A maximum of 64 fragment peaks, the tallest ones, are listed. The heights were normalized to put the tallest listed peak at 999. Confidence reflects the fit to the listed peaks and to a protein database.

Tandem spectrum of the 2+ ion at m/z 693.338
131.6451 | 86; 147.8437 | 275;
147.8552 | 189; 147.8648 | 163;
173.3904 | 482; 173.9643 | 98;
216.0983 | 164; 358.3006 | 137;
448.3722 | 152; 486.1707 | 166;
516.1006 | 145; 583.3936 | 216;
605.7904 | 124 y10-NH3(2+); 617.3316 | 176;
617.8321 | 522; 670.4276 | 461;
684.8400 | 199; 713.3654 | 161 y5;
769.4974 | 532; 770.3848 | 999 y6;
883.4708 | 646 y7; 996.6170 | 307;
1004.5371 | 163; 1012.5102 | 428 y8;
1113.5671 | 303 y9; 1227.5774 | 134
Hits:
- GTNTELGFDYLR	high, 99%
Modified residues: none
Monoisotopic mass: 1384.6623 Da
Protein match: Protein translocase subunit SecA (secA, A0A0D8FVV7)
Position in protein: 176-187
Protein's organism: Ferrimicrobium acidiphilum
Neutral mass: 1384.661 Da
Cleavage: one end was not made by the enzyme

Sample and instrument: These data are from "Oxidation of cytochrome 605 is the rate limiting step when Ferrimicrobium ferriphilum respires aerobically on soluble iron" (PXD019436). The sample was sourced from Ferrimicrobium acidiphilum DSM 19497. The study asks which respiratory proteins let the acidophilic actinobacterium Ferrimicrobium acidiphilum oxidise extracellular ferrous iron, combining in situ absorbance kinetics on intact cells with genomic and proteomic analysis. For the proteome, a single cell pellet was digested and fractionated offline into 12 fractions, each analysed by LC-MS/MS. Sample details: run type: fraction series; strain: DSM 19497; material: cells; fraction: basic reverse phase fraction 09. The digestion used trypsin. MS2 spectra: HCD, acquired on Orbitrap Fusion.